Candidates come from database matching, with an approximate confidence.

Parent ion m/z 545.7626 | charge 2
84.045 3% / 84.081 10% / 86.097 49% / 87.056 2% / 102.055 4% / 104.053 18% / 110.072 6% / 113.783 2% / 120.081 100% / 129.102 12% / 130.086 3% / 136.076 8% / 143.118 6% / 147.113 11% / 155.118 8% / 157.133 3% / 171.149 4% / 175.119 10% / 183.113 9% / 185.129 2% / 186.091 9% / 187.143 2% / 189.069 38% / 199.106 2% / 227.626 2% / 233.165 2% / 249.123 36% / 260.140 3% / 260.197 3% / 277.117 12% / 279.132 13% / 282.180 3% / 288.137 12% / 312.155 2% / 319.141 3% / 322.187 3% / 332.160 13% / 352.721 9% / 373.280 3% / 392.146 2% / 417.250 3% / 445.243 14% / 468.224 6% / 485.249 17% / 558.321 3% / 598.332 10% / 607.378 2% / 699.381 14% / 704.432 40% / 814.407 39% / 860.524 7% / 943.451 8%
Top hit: FEDTIYFR
Confidence: high, 99%
Mods: none | Formula: C52H71N11O15 | Mass error: -2.3 ppm | Explained intensity: 53% | Bond coverage: 7 of 7 | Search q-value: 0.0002 | Protein: Ribonuclease H2 subunit C (RNH203, Q12338)
Ion assignments:
120.081	imm(F)
86.097	imm(L/I)
814.407	y6+
249.123	a2+
485.249	y3+
699.381	y5+
277.117	b2+
175.119	y1+
598.332	y4+
136.076	imm(Y)
943.451	y7+
468.224	y3-NH3+
102.055	imm(E)
322.187	y2+
84.045	imm(E-H2O)
392.146	b3+

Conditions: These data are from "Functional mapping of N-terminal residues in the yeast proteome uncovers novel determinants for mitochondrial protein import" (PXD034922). The sample derives from Saccharomyces cerevisiae. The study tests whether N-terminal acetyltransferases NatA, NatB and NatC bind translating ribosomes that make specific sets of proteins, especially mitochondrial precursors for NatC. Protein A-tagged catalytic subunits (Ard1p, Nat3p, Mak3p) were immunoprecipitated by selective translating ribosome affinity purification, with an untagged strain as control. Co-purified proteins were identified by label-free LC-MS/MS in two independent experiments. Sample details: strain: BY4741; material: cells; genotype: ARD1-protein A tagged; treatment: bait Ard1p (NatA); extract: IgG affinity purification of translating ribosomes (sel-TRAP). The digest was prepared with trypsin. The instrument was Q Exactive, and the fragmentation method was HCD.